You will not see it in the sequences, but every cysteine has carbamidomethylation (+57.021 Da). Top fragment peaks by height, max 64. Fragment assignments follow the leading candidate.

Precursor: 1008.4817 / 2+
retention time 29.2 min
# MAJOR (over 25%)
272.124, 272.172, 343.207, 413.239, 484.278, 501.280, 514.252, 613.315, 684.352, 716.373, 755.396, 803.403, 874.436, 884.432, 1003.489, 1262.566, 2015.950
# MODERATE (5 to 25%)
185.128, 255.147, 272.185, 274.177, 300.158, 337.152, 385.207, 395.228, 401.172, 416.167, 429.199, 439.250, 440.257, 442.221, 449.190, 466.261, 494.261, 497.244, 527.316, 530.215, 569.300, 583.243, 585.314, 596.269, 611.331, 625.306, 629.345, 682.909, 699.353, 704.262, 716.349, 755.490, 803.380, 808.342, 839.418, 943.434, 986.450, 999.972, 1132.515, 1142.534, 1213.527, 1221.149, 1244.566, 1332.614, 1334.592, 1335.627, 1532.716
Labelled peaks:
m/z 272.172: y2 +PR
m/z 343.207: y3 +A
m/z 501.280: y5 +SA
m/z 629.345: y6 +Q
m/z 716.373: y7 +S
m/z 803.403: y8 +S
m/z 874.436: y9 +A
m/z 1003.489: y10 +E
m/z 1132.515: y11 +E
m/z 1332.614: y13 +AE
m/z 413.239: b4
m/z 484.278: b5 +A
m/z 613.315: b6 +E
m/z 684.352: b7 +A
m/z 755.396: b8 +A
m/z 884.432: b9 +E
m/z 1142.534: b11 +EE
m/z 255.147: y2-NH3
m/z 611.331: y6-H2O
m/z 699.353: y7-NH3
m/z 986.450: y10-NH3
m/z 395.228: b4-H2O
m/z 466.261: b5-H2O
m/z 999.972: parent-NH3++
m/z 2015.950: parent
m/z 185.128: int LA
m/z 272.124: int AEA
m/z 385.207: int LAEA
Peptide matches:
1. VLAEAEAAEEEASSQSAAPR (99%)
Modified residues: none; Theoretical neutral mass: 2014.9443 Da; Bonds covered: 14 of 19; Organism: Caulobacter vibrioides; Residues the ladder does not order: V1-E4, S16-A17, P19-R20

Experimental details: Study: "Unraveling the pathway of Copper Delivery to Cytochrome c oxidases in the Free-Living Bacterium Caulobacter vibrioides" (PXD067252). Sample from Caulobacter vibrioides NA1000. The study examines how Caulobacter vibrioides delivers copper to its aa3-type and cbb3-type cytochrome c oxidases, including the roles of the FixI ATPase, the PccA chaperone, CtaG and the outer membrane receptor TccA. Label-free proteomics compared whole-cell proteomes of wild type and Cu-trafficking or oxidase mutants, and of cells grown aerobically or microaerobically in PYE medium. The sample: strain: NA1000; material: whole cells. Protease for the digest: trypsin. The mass spectrometer was timsTOF Pro.